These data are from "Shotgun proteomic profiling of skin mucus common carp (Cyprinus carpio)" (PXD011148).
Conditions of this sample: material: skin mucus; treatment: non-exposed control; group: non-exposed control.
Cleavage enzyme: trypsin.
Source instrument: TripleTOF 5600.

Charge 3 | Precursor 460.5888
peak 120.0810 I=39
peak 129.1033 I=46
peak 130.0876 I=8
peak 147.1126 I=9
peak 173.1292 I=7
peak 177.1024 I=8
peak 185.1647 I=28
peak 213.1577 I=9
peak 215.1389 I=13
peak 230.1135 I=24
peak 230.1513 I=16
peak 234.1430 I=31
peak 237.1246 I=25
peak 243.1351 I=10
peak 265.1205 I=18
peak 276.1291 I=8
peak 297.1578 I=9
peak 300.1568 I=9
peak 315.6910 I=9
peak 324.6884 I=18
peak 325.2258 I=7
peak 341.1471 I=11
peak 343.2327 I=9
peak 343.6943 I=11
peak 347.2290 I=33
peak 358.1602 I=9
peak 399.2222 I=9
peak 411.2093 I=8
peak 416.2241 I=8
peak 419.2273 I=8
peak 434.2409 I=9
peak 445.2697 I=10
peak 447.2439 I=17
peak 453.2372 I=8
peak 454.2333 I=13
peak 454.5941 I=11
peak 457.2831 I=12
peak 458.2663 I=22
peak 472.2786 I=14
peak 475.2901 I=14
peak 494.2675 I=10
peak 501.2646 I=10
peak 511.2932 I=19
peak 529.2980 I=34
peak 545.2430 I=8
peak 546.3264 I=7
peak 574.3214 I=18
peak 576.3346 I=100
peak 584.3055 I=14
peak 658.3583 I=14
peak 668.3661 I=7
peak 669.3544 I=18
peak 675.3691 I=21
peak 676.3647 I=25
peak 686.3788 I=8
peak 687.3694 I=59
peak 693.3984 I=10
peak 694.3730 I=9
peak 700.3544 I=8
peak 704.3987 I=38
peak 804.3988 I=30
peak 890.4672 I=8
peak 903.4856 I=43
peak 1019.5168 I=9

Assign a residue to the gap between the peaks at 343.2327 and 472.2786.
For a gap of 129.0459, the match is glutamate (E), with residue mass 129.0426.

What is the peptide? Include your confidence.
TKIEGFQTQISK
Reliability: 0.99

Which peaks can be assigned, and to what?
y5 at 576.3346, y6-NH3 at 687.3694, y1-H2O at 129.1033, F immonium at 120.0810, y6 at 704.3987, b5 at 529.2980, y3 at 347.2290, y2 at 234.1430, b6 at 676.3647, int(QT) at 230.1135, y4-NH3 at 458.2663, b5-H2O at 511.2932, b2 at 230.1513, b6-H2O at 658.3583, b4 at 472.2786, y4 at 475.2901, int(IE-CO) at 215.1389, y4-H2O at 457.2831, parent-H2O³⁺ at 454.5941, y6-H2O²⁺ at 343.6943, int(IE) at 243.1351, int(IEG) at 300.1568, b3 at 343.2327, y1 at 147.1126, y9-H2O at 1019.5168, y1-NH3 at 130.0876, y8-H2O at 890.4672, b8²⁺ at 453.2372, y6-H2O at 686.3788, b3-H2O at 325.2258

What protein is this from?
Proteasome activator complex subunit 1 (A0A8C1SD85), residues 166 to 177; number of other genes with the same peptide: 11.

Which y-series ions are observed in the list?
y1, y2, y3, y4, y5 and y6.